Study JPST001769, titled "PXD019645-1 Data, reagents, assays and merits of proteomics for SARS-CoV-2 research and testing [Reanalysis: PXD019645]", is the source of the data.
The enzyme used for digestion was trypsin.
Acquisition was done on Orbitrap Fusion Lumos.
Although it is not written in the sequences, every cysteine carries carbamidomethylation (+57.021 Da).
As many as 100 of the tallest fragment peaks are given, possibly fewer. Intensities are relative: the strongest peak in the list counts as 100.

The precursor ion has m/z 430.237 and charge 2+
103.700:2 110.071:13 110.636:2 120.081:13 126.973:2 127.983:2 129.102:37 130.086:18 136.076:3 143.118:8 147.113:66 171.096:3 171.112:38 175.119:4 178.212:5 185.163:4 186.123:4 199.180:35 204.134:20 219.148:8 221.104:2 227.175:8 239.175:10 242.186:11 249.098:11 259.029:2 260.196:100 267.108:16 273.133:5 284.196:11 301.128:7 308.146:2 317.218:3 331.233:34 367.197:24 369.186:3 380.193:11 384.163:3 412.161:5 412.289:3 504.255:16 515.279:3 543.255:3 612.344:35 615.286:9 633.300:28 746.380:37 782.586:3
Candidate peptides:
  LLEHYGK: 50%
  LIEHYGK: 50%
Peak labels (top candidate): {"110.071": "immonium H", "129.102": "y1-H2O+", "130.086": "y1-NH3+", "136.076": "immonium Y", "147.113": "y1+", "186.123": "y2-H2O+", "199.180": "a2+", "204.134": "y2+", "227.175": "b2+", "249.098": "internal EH-H2O", "267.108": "internal EH", "273.133": "internal HY-CO", "301.128": "internal HY", "308.146": "y5-H2O++", "367.197": "y3+", "380.193": "internal LEH", "504.255": "y4+", "543.255": "internal LEHY", "615.286": "y5-H2O+", "633.300": "y5+", "746.380": "y6+"}